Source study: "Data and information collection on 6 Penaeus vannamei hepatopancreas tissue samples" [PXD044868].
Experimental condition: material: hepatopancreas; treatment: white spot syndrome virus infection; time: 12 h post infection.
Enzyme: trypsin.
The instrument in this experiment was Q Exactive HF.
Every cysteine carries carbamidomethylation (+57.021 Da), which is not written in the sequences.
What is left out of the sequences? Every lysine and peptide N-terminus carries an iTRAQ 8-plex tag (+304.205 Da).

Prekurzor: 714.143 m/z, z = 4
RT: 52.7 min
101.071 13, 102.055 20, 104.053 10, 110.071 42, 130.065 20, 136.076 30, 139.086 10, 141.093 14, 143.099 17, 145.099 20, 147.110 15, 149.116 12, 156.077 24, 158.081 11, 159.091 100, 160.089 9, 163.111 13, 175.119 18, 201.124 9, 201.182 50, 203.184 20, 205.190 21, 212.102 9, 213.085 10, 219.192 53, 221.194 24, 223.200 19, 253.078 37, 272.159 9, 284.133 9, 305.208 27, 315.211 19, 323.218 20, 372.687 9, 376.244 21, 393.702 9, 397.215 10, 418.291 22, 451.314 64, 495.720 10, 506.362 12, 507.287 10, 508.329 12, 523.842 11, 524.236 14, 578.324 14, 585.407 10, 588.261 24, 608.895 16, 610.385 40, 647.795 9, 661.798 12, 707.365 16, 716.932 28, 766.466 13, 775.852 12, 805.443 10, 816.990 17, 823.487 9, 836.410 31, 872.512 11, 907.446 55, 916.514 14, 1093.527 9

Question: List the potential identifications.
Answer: {"AMAEEAWQTVSEGLYKK": "99%"}

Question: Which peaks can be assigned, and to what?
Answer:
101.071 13 Q immonium, 102.055 20 E immonium, 104.053 10 M immonium, 110.071 42 ?, 130.065 20 ?, 136.076 30 Y immonium, 139.086 10 ?, 141.093 14 ?, 143.099 17 ?, 145.099 20 ?, 147.110 15 ?, 149.116 12 ?, 156.077 24 ?, 158.081 11 ?, 159.091 100 W immonium, 160.089 9 ?, 163.111 13 ?, 175.119 18 ?, 201.124 9 ?, 201.182 50 ?, 203.184 20 ?, 205.190 21 ?, 212.102 9 ?, 213.085 10 ?, 219.192 53 ?, 221.194 24 ?, 223.200 19 ?, 253.078 37 ?, 272.159 9 ?, 284.133 9 ?, 305.208 27 ?, 315.211 19 ?, 323.218 20 ?, 372.687 9 ?, 376.244 21 b1, 393.702 9 ?, 397.215 10 ?, 418.291 22 ?, 451.314 64 y1, 495.720 10 ?, 506.362 12 ?, 507.287 10 b2, 508.329 12 ?, 523.842 11 y3(2+), 524.236 14 ?, 578.324 14 b3, 585.407 10 ?, 588.261 24 ?, 608.895 16 y5(2+), 610.385 40 ?, 647.795 9 ?, 661.798 12 ?, 707.365 16 b4, 716.932 28 y7(2+), 766.466 13 y8(2+), 775.852 12 ?, 805.443 10 ?, 816.990 17 y9(2+), 823.487 9 ?, 836.410 31 b5, 872.512 11 y10-NH3(2+), 907.446 55 b6, 916.514 14 ?, 1093.527 9 b7